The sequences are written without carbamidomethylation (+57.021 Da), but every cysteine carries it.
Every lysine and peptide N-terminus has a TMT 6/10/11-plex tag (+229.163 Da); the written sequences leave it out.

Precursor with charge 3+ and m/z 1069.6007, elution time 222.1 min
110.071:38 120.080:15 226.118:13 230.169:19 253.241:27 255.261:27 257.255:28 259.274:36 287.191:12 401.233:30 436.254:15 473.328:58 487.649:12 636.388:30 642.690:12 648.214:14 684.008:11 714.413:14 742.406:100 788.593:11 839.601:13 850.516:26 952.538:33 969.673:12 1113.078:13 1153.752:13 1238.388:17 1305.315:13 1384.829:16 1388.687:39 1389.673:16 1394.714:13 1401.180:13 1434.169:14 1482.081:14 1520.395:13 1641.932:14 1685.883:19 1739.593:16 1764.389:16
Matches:
* GNPPFPIFCEILAHPPAGIVTIYPK - 90%
Modified residues: only the fixed ones; Bonds covered: 10 of 24; Order not fixed by the main ion series: P3-F5, P6-I7, F8-E10, I11-A13, P15-V20, T21-I22, P24-K25
Matched peaks:
110.071 immonium H
120.080 immonium F
226.118 internal PAG
230.169 intact tag
287.191 b1
401.233 b2
436.254 internal PPAGI
473.328 y2
636.388 y3
714.413 a5
742.406 b5
850.516 y5
952.538 b7
1384.829 y11
1388.687 b10
1685.883 b13

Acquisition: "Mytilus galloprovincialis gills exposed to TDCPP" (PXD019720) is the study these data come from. The analysed material came from Mytilus galloprovincialis. Experimental condition: run type: fraction series; material: gills; mixed conditions: control, solvent control (acetone) and TDCPP 10 µg/L at 7 and 28 days; extract: high pH reversed-phase peptide fraction; fraction: fraction 8. The peptides come from proteins digested with trypsin. The instrument used was LTQ Orbitrap Elite.